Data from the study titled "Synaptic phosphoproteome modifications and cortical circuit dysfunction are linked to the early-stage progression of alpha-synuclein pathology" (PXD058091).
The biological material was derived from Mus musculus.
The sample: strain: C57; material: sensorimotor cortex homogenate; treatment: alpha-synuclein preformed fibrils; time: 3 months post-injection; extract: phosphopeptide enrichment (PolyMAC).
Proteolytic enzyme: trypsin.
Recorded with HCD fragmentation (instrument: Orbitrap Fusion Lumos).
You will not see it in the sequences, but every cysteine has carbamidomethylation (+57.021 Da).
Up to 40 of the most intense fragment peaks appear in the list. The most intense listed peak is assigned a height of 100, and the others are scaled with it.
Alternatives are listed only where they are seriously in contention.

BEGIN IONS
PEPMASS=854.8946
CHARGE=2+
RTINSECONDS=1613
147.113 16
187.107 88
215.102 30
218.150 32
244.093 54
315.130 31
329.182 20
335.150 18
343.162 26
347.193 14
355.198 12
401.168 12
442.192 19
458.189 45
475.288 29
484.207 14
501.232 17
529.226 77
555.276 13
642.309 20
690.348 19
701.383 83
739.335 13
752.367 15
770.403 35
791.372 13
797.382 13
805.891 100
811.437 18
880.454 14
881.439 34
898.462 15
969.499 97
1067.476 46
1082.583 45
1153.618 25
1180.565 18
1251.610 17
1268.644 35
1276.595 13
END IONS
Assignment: DVQDAIAQS(ph)PEKEAK (99%)
Modifications: phosphorylation on S9
Elemental formula: C68H114N19O30P
Mass error: +1.7 ppm
Backbone bonds with an ion: 11 of 14
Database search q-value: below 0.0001
Source protein: SAFB-like transcription modulator (Sltm, Q8CH25)
Organism: Mus musculus
Precursor neutral mass: 1707.775 Da
Order not shown by the fragments: A7-S9, P10-E11
Peak labels:
m/z 147.113: y1
m/z 187.107: a2
m/z 215.102: b2
m/z 218.150: y2
m/z 244.093: int QD
m/z 315.130: int QDA
m/z 329.182: y3-H2O
m/z 343.162: b3
m/z 347.193: y3
m/z 355.198: int PEK
m/z 458.189: b4
m/z 475.288: y4
m/z 501.232: a5
m/z 529.226: b5
m/z 555.276: int PEKEA
m/z 642.309: b6
m/z 701.383: y6
m/z 739.335: y13-NH3^2
m/z 770.403: y7-H3PO4
m/z 797.382: y14^2
m/z 898.462: y8-H3PO4
m/z 969.499: y9-H3PO4
m/z 1067.476: y9
m/z 1082.583: y10-H3PO4
m/z 1153.618: y11-H3PO4
m/z 1180.565: y10
m/z 1251.610: y11
m/z 1268.644: y12-H3PO4